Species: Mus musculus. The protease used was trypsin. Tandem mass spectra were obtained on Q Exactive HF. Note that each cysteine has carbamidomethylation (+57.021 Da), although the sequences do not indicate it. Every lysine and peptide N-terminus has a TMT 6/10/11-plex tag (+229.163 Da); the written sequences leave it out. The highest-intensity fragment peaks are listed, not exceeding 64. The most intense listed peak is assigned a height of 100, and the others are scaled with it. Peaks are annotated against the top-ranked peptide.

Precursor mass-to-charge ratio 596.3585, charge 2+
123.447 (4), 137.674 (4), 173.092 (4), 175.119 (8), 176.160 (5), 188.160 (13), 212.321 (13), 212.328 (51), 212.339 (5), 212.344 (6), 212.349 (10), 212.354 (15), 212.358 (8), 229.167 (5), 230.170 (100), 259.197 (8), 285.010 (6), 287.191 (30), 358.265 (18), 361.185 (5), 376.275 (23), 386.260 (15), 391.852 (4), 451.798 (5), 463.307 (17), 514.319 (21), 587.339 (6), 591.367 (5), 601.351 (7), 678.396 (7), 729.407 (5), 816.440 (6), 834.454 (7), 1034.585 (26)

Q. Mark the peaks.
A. 230.170 whole tag, 259.197 a1, 287.191 b1, 358.265 a2, 376.275 y1, 386.260 b2, 463.307 y2, 514.319 b3, 591.367 y3, 601.351 b4, 678.396 y4, 729.407 b5, 816.440 b6

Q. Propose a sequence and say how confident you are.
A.
  GVQSQSK (confidence 0.99)

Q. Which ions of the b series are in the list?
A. b1, b2, b3, b4, b5 and b6.

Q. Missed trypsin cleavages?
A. None present.

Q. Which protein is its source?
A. Ribosome-binding protein 1 (Rrbp1, Q99PL5), residues 705 to 711.